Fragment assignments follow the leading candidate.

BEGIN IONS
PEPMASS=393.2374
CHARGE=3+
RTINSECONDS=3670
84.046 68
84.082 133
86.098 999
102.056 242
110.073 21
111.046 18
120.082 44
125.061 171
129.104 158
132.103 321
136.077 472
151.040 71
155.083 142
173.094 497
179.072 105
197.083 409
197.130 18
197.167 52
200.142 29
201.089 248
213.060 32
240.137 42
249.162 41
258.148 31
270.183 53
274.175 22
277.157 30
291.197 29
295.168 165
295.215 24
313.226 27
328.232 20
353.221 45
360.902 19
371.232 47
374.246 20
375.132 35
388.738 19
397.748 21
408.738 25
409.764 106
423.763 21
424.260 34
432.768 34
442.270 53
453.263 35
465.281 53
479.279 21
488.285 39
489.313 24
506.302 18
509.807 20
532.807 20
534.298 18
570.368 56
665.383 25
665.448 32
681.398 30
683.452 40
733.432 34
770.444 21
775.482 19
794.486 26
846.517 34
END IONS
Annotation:
* 84.05 = immonium E-H2O
* 84.08 = immonium K-NH3
* 86.10 = immonium L/I
* 102.06 = immonium E
* 132.10 = y1
* 136.08 = immonium Y
* 277.16 = y2-H2O
* 295.17 = y2
* 353.22 = EKI-H2O internal
* 371.23 = EKI internal
* 388.74 = y6-NH3++
* 423.76 = y7-H2O++
* 424.26 = y7-NH3++
* 432.77 = y7++
* 442.27 = b8++
* 488.29 = y8-H2O++
* 532.81 = y9++
* 534.30 = EKIY internal
* 770.44 = b7
* 775.48 = y6-H2O
* 846.52 = y7-H2O
Candidate sequences:
#1 LAEAKEKIYL (0.99)
Error: +12.7 ppm
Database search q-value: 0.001
Species: Homo sapiens
Measured neutral mass: 1176.690 Da
Order not fixed by the main ion series: A2-E3, A4-K7

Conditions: Species: Homo sapiens. The sample: strain: HAP1; material: cultured cells; extract: HLA class I immunopeptides (W6/32 immunoprecipitation). No protease was added before measurement. The measurements used Q Exactive HF as the mass spectrometer and HCD for fragmentation.